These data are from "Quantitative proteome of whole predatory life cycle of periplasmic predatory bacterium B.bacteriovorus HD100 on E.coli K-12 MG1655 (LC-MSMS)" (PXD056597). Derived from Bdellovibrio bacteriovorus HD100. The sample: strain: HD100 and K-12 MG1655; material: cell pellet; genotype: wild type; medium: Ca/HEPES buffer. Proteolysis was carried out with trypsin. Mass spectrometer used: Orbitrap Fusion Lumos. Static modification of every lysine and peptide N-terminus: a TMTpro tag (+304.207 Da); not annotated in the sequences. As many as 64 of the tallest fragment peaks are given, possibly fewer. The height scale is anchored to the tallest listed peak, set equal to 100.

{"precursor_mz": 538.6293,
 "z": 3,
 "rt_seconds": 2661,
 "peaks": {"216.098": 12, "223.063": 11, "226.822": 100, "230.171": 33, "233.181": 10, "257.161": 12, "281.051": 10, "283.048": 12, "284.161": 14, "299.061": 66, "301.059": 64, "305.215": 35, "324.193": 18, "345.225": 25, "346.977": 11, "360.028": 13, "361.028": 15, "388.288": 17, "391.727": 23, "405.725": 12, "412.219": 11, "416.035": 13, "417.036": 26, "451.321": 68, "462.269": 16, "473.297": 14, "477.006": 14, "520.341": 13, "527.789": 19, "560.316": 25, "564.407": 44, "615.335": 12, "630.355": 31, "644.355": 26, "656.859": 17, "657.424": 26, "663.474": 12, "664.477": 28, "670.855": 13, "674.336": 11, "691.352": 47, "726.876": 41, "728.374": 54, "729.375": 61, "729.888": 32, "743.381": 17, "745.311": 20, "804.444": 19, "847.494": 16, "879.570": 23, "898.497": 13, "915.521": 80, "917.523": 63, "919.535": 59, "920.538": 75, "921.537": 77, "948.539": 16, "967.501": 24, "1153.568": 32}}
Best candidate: RGEYIMTGQVR
Assignment confidence: 99%
Alternatives: n/a
Precursor mass error: -1.2 ppm
Intensity explained: 18%
Cleavages seen: 6 of 10
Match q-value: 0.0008
Protein's organism: Bdellovibrio bacteriovorus
Fragment ions:
257.161 → y2-NH3
305.215 → cleaved tag
324.193 → b3^2
405.725 → b4^2
462.269 → b5^2
527.789 → b6^2
560.316 → y5
630.355 → b3-NH3
670.855 → b9^2
674.336 → y6-NH3
691.352 → y6
804.444 → y7
967.501 → y8
1153.568 → y10